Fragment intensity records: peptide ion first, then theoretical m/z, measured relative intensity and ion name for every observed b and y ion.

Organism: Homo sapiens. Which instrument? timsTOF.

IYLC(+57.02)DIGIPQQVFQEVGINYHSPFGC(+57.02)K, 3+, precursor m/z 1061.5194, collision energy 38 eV
611.787 44 y10 2+
640.298 65 y11 2+
665.296 50 b5
778.380 44 b6
835.402 53 b7
948.486 50 b8
1118.036 27 y19 2+
1174.578 35 y20 2+
1203.089 40 y21 2+
1259.631 100 y22 2+
1317.145 31 y23 2+
1397.160 59 y24 2+

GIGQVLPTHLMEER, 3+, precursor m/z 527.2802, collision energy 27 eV
356.193 29 b4
407.697 44 y6 2+
433.204 23 y3
458.221 66 y7 2+
506.748 100 y8 2+
563.290 60 y9 2+
564.245 27 y4
612.824 86 y10 2+
676.853 70 y11 2+
677.329 37 y5
705.364 73 y12 2+
814.388 22 y6
1012.488 27 y8
1125.572 44 y9
1224.641 13 y10

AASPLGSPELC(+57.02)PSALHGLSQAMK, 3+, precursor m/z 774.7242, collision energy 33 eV
440.250 62 b5
497.272 100 b6
564.281 29 y5
584.304 64 b7
620.329 71 y12 2+
677.365 57 y6
681.357 77 b8
700.345 41 y13 2+
756.887 30 y14 2+
823.404 40 b17 2+
869.934 80 y16 2+
871.445 32 y8
913.450 48 y17 2+
941.961 69 y18 2+
998.503 33 y19 2+
1047.030 54 y20 2+
1090.546 74 y21 2+
1399.682 49 y13

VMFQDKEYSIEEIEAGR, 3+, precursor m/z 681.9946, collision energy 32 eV
303.178 46 y3
432.220 40 y4
439.707 44 b7 2+
506.243 47 b4
545.304 54 y5
674.347 100 y6
685.818 31 b11 2+
769.870 50 y13 2+
803.389 26 y7
833.900 51 y14 2+
878.408 25 b7
907.434 95 y15 2+
916.473 19 y8
1041.471 26 b8
1128.503 36 b9
1166.569 37 y10
1241.587 16 b10
1295.611 33 y11

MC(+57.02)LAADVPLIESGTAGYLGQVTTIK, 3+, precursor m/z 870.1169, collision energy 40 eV
260.197 31 y2
292.078 42 b2
361.245 51 y3
405.162 47 b3
462.292 28 y4
476.200 32 b4
540.308 49 y10 2+
547.237 37 b5
561.361 30 y5
662.264 36 b6
689.419 16 y6
698.378 97 y14 2+
746.441 45 y7
761.332 100 b7
858.385 39 b8
859.525 85 y8
924.509 21 y18 2+
971.469 43 b9
1022.588 25 y9
1031.557 49 y20 2+
1079.609 39 y10
1084.553 24 b10
1102.594 26 y22 2+
1150.647 16 y11
1213.596 26 b11
1251.694 28 y12
1308.716 18 y13
1395.748 16 y14
1458.697 19 b14
1524.790 25 y15

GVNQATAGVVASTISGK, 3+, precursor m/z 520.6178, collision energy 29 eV
291.166 100 y3
381.721 99 y8 2+
470.236 77 b5
495.285 48 y11 2+
505.298 45 y5
571.283 39 b6
592.330 50 y6
663.367 82 y7
699.342 68 b8
702.378 42 y15 2+
762.436 66 y8
798.410 38 b9
1055.548 65 b12

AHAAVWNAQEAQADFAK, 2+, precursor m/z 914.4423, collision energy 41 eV
209.103 87 b2
280.140 51 b3
351.178 76 b4
365.218 38 y3
450.246 100 b5
480.245 81 y4
551.282 43 y5
636.325 49 b6
679.341 60 y6
750.368 34 b7
750.378 28 y7
821.405 49 b8
879.421 50 y8
949.464 30 b9
1007.479 59 y9
1078.516 22 y10
1192.559 35 y11
1277.602 37 b12
1378.639 74 y12
1463.666 39 b14
1548.744 56 y14
1619.781 28 y15

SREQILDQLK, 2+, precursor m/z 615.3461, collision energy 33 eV
388.255 30 y3
501.242 65 b4
614.326 84 b5
616.366 51 y5
727.410 100 b6
729.451 78 y6
842.437 75 b7
857.509 43 y7
970.495 44 b8
1083.579 39 b9

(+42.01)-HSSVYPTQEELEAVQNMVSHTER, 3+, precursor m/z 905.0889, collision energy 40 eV
304.162 65 y2
453.209 79 b4
487.230 100 y8 2+
600.762 74 b10 2+
600.793 73 y10 2+
616.273 68 b5
629.300 52 y5
700.833 22 y12 2+
728.369 75 y6
814.373 46 b7
859.409 79 y7
942.432 54 b8
950.447 77 y16 2+
973.452 90 y8
993.449 71 b17 2+
1049.497 69 y18 2+
1101.511 29 y9
1200.517 49 b10
1200.579 30 y10
1267.595 50 y22 2+
1271.616 57 y11
1513.743 60 y13
1612.749 54 b14

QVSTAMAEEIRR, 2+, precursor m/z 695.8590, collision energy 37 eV
773.426 100 y6
904.467 38 y7
1060.498 62 b10
1076.552 73 y9
1163.584 69 y10
1216.599 62 b11